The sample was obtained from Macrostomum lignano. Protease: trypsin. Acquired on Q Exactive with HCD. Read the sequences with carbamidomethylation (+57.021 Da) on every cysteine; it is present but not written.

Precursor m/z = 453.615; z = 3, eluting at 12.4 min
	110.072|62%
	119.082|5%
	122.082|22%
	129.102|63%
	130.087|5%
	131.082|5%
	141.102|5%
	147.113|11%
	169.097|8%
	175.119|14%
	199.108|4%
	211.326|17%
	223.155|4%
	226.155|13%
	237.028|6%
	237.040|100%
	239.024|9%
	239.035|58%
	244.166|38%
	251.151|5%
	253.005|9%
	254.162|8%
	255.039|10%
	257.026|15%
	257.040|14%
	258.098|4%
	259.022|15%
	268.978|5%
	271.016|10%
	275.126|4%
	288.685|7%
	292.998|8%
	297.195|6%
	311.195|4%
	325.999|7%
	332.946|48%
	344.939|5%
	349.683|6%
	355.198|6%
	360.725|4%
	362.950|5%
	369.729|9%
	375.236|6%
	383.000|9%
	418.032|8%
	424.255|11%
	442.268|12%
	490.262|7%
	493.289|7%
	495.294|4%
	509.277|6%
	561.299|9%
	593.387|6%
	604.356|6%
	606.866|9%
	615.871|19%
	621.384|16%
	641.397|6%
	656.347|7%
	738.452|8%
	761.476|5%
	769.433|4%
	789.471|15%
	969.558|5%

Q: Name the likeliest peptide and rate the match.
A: KPRPAAPAKPTPK
Estimated probability: 0.99

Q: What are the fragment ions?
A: 129.102 [y1-H2O], 244.166 [y2], 615.871 [y12^2], 621.384 [b6], 789.471 [b8], 226.155 [b2], 442.268 [y4], 424.255 [y4-H2O], 147.113 [y1], 369.729 [y7^2], 606.866 [b12^2], 738.452 [y7], 493.289 [internal-PRPAA], 604.356 [b6-NH3], 593.387 [a6], 641.397 [y6], 297.195 [internal-PAK], 761.476 [a8], 130.087 [y1-NH3], 311.195 [b6^2], 495.294 [internal-PAKPT], 360.725 [y7-H2O^2]

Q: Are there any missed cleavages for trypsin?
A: Zero.

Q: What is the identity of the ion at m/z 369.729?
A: The m/z 369.729 peak is y7^2, meaning the last 7 residues (PAKPTPK), charge 2+.

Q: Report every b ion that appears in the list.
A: b2, b6, b8 and b12.